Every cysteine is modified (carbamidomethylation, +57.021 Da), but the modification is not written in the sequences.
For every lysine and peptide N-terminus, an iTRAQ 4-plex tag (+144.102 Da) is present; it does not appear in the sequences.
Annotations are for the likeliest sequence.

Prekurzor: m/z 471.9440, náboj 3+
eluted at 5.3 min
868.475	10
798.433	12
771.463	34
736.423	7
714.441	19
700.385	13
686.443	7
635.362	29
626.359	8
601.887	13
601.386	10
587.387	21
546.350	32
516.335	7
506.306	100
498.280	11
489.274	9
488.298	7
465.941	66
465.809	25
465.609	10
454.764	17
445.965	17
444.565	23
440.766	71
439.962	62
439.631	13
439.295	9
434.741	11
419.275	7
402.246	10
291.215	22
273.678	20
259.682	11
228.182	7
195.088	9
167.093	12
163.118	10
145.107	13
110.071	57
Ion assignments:
110.071,imm(H)
145.107,whole tag
167.093,internal GH-CO
195.088,internal GH
273.678,b2++
291.215,y1
402.246,y2-NH3
419.275,y2
434.741,y7++
454.764,b6++
465.941,precursor-H2O+++
488.298,y3-H2O
498.280,b7++
506.306,y3
546.350,b2
686.443,a4
700.385,y5
714.441,b4
771.463,b5
868.475,y7
Call: KEPAGHSQK
Posterior probability: 99%
Modified residues: only the fixed ones
Formula: C53[13C]9H104N17[15N]3O17
Calculated monoisotopic mass: 1412.8101 Da
Mass error: +0.0 ppm
Bond coverage: 6 of 8
Order not shown by the fragments: K1-E2, P3-A4

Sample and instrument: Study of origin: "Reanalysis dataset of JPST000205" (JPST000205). Sample from Homo sapiens. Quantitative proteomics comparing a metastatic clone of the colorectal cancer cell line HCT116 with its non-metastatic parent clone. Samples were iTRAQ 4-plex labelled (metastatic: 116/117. Experimental condition: strain: HCT116; material: cells; health: colorectal cancer; itraq mix: metastatic clone (116, 117) vs non-metastatic parent clone (114, 115). The sample was digested using trypsin. Instrument: LTQ Orbitrap Velos.